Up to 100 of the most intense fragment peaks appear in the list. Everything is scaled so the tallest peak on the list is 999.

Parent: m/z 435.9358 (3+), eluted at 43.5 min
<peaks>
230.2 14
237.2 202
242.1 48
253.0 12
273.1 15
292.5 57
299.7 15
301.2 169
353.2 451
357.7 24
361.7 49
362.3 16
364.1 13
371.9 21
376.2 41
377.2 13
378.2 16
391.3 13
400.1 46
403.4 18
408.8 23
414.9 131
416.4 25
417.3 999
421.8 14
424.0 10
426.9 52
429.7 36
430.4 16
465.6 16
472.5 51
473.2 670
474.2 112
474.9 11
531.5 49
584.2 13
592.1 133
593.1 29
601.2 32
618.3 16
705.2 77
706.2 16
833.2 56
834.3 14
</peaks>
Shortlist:
1. [+229.1629]-FSQIQPK[+229.1629]	firm
Monoisotopic mass: 1304.7858 Da
Protein match: Acetoacetyl-CoA synthetase (Aacs, Q9D2R0)
Residues: 196-202
Species: Mus musculus
Neutral mass: 1304.786 Da
Residues whose order the peaks leave open: F1-Q3
Fragment assignments: y2^2 (237.2); y3^2 (301.2); b4^2 (353.2); y4^2 (357.7); y1 (376.2); b5^2 (417.3); y2 (473.2); y2 M+1 (474.2); b3 (592.1); b3 M+1 (593.1); y3 (601.2); b4 (705.2); b4 M+1 (706.2); b5 (833.2); b5 M+1 (834.3)

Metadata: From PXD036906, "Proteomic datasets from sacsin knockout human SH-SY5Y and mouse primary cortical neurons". The sample was taken from Mus musculus. Proteolytic enzyme: trypsin. Frag. method: CID. Fragments were measured at unit resolution, so match them within 0.5 m/z.